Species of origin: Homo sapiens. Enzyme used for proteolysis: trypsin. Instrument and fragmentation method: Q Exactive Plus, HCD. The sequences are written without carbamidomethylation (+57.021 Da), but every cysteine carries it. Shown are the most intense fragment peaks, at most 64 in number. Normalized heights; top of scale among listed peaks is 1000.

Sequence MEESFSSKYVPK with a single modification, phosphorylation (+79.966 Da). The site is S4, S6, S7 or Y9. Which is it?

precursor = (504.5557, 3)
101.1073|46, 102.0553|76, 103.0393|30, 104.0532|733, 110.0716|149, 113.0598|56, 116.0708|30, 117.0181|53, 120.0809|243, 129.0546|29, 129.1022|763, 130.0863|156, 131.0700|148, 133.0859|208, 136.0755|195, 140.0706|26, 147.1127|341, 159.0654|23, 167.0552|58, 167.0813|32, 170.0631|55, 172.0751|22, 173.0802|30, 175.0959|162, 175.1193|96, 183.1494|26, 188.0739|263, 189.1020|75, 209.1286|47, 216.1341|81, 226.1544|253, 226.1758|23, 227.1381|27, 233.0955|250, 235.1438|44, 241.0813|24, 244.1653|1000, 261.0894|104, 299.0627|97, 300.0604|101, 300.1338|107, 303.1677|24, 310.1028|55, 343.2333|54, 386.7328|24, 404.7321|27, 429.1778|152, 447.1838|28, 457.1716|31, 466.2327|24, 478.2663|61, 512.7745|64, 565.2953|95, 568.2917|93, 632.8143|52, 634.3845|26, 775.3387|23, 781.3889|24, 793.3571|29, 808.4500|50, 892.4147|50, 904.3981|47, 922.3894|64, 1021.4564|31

The ions y7²⁺ at 404.7321, y8²⁺ at 478.2663 and y7 at 808.4500 fit S4 and not S6. Judged by y7²⁺ at 404.7321, y8²⁺ at 478.2663 and y7 at 808.4500, the fit is to S4 and not to S7. The signal assigned to y7²⁺ at 404.7321, y8²⁺ at 478.2663 and y7 at 808.4500 is compatible with S4 and not with Y9. The site is S4: MEES(ph)FSSKYVPK.

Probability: 0.99
Assigned peaks: 244.17 is y2, 129.10 is y1-H2O, 104.05 is imm(M), 147.11 is y1, 226.15 is y2-H2O, 233.10 is a2, 120.08 is imm(F), 136.08 is imm(Y), 130.09 is y1-NH3, 261.09 is b2, 216.13 is internal SK, 102.06 is imm(E), 512.77 is y9-H3PO4²⁺, 478.27 is y8²⁺, 343.23 is y3, 808.45 is y7, 101.11 is imm(K), 227.14 is y2-NH3, 404.73 is y7²⁺, 634.38 is y5, 303.17 is internal SSK